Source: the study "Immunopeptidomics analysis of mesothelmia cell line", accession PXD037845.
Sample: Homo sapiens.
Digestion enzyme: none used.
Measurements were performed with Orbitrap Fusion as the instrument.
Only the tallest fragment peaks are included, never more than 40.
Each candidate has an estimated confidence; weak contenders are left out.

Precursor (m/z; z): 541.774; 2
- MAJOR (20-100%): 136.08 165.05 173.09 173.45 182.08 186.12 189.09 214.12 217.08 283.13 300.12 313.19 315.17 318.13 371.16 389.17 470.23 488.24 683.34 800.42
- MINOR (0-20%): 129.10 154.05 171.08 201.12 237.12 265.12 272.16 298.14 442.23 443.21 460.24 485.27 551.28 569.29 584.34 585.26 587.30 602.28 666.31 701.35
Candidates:
1. SETAVVNVTY (near certain)
Molecular formula: C47H75N11O18 | Bond coverage: 8 of 9 | Precursor neutral mass: 1081.533 Da
Peak assignments:
136.08,imm Y
173.09,internal TA
182.08,y1
186.12,internal VN-CO
189.09,a2
201.12,internal VT
214.12,internal VN
217.08,b2
265.12,y2-H2O
272.16,internal TAV
283.13,y2
300.12,b3-H2O
313.19,internal VVN
315.17,internal NVT
318.13,b3
371.16,b4-H2O
389.17,b4
460.24,a5
470.23,b5-H2O
488.24,b5
569.29,b6-H2O
587.30,b6
683.34,b7-H2O
701.35,b7
800.42,b8